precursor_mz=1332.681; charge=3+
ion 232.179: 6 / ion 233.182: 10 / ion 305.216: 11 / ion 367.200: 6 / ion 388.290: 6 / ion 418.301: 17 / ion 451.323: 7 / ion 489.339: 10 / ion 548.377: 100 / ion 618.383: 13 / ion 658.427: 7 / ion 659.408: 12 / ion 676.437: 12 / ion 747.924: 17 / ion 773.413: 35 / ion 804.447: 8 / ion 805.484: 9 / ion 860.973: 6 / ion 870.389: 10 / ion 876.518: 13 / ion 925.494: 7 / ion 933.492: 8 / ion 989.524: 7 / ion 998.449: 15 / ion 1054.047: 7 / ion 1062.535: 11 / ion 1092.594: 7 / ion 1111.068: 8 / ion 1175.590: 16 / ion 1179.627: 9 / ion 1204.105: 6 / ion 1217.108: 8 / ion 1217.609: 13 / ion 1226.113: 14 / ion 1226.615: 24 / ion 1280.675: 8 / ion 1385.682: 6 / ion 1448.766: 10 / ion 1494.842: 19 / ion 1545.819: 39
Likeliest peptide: (tmtpro)-LAEGEEEK(tmtpro)PEEQENETPPATSSEAEQPK(tmtpro) [very high]
Intensity explained: 89%
Backbone bonds with an ion: 23 of 27
Observed mass: 3995.021 Da
Identified fragments: 305.22 (tag ion) | 367.20 (int. TPPA) | 418.30 (b1) | 451.32 (y1) | 489.34 (b2) | 548.38 (y2) | 618.38 (b3) | 658.43 (y3-H2O) | 659.41 (y3-NH3) | 676.44 (y3) | 747.92 (b8^2) | 773.41 (y12^2) | 804.45 (b5) | 805.48 (y4) | 860.97 (b10^2) | 876.52 (y5) | 925.49 (b11^2) | 933.49 (b6) | 989.52 (b12^2) | 1054.05 (b13^2) | 1062.54 (b7) | 1092.59 (y7) | 1111.07 (b14^2) | 1175.59 (b15^2) | 1179.63 (y8) | 1217.11 (b16-H2O^2) | 1217.61 (b16-NH3^2) | 1226.11 (b16^2) | 1226.62 (b16^2 iso1) | 1280.68 (y9) | 1448.77 (y11) | 1494.84 (b8) | 1545.82 (y12)

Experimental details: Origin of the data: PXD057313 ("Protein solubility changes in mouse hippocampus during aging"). The sample comes from Mus musculus. The sample: run type: fraction series; material: hippocampus; fraction: 10. Cleavage enzyme: trypsin. Instrument used: Orbitrap Exploris 480. Fragmentation used: HCD.